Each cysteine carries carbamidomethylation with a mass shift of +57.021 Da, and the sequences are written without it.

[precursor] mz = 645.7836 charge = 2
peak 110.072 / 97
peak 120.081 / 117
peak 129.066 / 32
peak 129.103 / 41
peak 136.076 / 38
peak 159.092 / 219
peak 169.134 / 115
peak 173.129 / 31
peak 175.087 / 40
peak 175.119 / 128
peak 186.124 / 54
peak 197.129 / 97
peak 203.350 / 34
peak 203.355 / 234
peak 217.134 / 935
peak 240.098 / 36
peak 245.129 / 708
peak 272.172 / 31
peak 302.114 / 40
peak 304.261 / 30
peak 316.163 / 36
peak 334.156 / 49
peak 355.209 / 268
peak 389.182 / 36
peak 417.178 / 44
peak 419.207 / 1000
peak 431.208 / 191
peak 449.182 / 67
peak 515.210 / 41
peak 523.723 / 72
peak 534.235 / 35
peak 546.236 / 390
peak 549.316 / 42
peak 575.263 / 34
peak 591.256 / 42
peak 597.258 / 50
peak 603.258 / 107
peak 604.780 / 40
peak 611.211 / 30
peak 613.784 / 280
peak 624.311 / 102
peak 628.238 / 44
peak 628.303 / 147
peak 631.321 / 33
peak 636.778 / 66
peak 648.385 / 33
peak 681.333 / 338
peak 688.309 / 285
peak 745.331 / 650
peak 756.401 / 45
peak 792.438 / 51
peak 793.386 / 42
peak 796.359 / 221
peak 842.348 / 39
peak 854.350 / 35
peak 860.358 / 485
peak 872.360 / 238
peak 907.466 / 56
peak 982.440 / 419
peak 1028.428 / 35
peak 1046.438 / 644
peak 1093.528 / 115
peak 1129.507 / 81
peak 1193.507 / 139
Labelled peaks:
419.207	y(3)
217.134	a(2)
245.129	b(2)
745.331	y(7)
1046.438	y(9)
860.358	y(8)
982.440	y(9)-CH4SO
546.236	b(4)
681.333	y(7)-CH4SO
688.309	y(6)
613.784	precursor-CH4SO²⁺
355.209	y(3)-CH4SO
872.360	b(8)
796.359	y(8)-CH4SO
159.092	W immonium
431.208	b(3)
1193.507	y(10)
175.119	y(1)
120.081	F immonium
603.258	b(5)
624.311	y(6)-CH4SO
1129.507	y(10)-CH4SO
523.723	y(9)²⁺
449.182	FWD internal
636.778	precursor-H2O²⁺
597.258	y(10)²⁺
334.156	FW internal
591.256	y(5)
515.210	y(9)-NH3²⁺
302.114	WD internal
842.348	y(8)-H2O
854.350	b(8)-H2O
534.235	y(4)
1028.428	y(9)-H2O
575.263	a(5)
Suggested sequence: PFWDGPGDPM(+15.99)R
How sure: very strong, 99%
Calculated monoisotopic mass: 1289.5499 Da; Share of listed intensity explained: 83%; Bonds covered: 9 of 10; Protein: Serine/threonine-protein phosphatase 1 regulatory subunit 10 (PPP1R10, Q96QC0); Position in protein: 678-688; Species: Homo sapiens; Measured neutral mass: 1289.553 Da; Order not shown by the fragments: P9-M10

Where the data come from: The sample was sourced from Homo sapiens. Sample conditions: strain: U2OS; material: cells; method: Q Exactive HF; fraction: F1. Acquired with HCD fragmentation.